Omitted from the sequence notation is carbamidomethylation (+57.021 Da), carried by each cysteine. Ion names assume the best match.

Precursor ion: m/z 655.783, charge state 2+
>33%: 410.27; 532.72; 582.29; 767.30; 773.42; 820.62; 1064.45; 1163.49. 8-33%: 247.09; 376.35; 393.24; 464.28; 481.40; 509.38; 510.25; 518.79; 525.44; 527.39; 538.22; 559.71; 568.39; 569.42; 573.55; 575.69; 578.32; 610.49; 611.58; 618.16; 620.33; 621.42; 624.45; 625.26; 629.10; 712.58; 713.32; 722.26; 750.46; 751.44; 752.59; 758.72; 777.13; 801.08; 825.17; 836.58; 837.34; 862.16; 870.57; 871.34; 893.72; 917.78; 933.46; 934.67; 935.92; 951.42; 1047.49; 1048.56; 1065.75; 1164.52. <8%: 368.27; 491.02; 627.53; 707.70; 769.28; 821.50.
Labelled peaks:
| m/z | ion |
|---|---|
| 247.09 | y2 |
| 773.42 | y7 |
| 933.46 | y8 |
| 538.22 | b4 |
| 722.26 | b6 |
| 837.34 | b7 |
| 951.42 | b8 |
| 1064.45 | b9 |
| 1163.49 | b10 |
| 1047.49 | b9-NH3 |
| 1164.52 | b10 iso1 |
Peptide: YVDCPSDNIVE [almost certain, 99%]
Chemical formula: C55H83N13O22S; Calculated mass: 1309.5496 Da; Explained intensity: 30%; Bond coverage: 7 of 10; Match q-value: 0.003; Peptide ends: one end was not made by the enzyme

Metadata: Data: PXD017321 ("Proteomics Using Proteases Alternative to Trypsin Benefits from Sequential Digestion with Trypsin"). The sample under study is from Schizosaccharomyces pombe OY26. Sample conditions: strain: oy26; material: whole cell lysate; extract: in-gel digest with GluC. The proteins had been digested by Glu-C. Fragmentation was carried out by CID, with LTQ Orbitrap Elite as the instrument. Fragments were measured at unit resolution, so match them within 0.5 m/z.